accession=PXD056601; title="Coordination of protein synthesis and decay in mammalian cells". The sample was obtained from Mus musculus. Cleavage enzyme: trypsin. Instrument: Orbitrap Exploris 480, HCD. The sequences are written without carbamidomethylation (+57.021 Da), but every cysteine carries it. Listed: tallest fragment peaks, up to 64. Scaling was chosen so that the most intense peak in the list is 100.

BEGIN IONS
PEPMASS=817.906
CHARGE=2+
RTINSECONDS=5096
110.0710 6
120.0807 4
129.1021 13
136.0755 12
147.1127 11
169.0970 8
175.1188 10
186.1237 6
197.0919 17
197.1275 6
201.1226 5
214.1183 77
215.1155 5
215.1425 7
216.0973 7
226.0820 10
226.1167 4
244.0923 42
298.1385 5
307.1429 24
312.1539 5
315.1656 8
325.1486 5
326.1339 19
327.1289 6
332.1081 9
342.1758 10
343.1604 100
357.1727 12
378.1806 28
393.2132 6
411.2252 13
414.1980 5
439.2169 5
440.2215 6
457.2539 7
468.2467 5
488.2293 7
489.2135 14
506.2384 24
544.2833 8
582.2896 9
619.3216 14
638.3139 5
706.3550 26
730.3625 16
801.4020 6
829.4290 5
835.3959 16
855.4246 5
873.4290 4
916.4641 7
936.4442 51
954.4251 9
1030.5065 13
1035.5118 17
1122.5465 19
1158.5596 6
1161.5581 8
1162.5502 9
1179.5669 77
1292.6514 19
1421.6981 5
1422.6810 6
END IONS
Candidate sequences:
  VNQ[Deamidated]IGSVTESLQACK (50%)
  VNQ[Deamidated]IGSVTESIQACK (50%)
The sequence fits with Ile and with Leu.
Peak annotations, assuming the first: 343.1604 b3 | 214.1183 b2 | 1179.5669 y11 | 936.4442 y8 | 244.0923 NQ[Deamidated] internal | 378.1806 y3 | 706.3550 y6 | 307.1429 y2 | 506.2384 y4 | 1292.6514 y12 | 326.1339 b3-NH3 | 1122.5465 y10 | 197.0919 b2-NH3 | 1035.5118 y9 | 835.3959 y7 | 489.2135 y4-NH3 | 619.3216 y5 | 129.1021 y1-H2O | 147.1127 y1 | 582.2896 b6-H2O | 1161.5581 y11-H2O | 315.1656 a3 | 216.0973 NQ[Deamidated]-CO internal | 488.2293 y4-H2O | 186.1237 a2 | 1421.6981 y13 | 439.2169 b4-NH3 | 638.3139 y12-NH3^2 | 325.1486 b3-H2O | 414.1980 NQ[Deamidated]IG internal | 201.1226 VT internal